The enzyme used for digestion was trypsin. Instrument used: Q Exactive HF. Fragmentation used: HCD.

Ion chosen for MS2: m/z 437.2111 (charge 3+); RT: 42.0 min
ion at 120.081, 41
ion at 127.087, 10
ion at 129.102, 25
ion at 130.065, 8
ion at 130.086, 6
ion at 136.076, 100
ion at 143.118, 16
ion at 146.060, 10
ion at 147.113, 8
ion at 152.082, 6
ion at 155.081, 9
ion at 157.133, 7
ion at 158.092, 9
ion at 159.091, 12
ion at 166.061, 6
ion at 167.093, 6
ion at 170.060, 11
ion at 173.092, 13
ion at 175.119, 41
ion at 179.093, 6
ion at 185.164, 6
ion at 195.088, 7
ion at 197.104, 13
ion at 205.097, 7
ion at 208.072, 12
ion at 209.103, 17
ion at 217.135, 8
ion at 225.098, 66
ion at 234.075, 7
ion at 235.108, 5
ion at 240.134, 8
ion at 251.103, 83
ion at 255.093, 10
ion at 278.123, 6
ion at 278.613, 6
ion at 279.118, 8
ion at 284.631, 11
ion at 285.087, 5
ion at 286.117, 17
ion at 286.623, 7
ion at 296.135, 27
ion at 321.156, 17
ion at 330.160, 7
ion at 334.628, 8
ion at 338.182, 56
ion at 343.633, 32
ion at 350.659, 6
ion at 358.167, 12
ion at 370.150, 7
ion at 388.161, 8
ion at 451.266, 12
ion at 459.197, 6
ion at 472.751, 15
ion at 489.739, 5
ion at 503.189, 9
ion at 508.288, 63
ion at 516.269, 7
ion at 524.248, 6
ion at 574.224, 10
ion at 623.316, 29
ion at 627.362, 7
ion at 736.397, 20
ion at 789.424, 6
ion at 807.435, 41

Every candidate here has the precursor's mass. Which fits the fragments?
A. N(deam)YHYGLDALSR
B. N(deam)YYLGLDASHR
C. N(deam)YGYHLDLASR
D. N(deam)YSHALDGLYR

Choose D, N(deam)YSHALDGLYR.

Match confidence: 95%
Assigned peaks:
- 175.119: y_1
- 338.182: y_2
- 451.266: y_3
- 508.288: y_4
- 623.316: y_5
- 736.397: y_6
- 807.435: y_7
- 472.751: y_8 2+
- 516.269: y_9 2+
- 503.189: b_4
- 574.224: b_5
- 158.092: y_1-NH3
- 321.156: y_2-NH3
- 789.424: y_7-H2O
- 278.613: b_5-H2O 2+
- 251.103: a_2
- 197.104: int SH-CO
- 209.103: int HA
- 225.098: int SH
- 278.123: int SHA-H2O
- 296.135: int SHA
- 370.150: int YSH-H2O
- 388.161: int YSH
- 459.197: int YSHA
- 136.076: immonium Y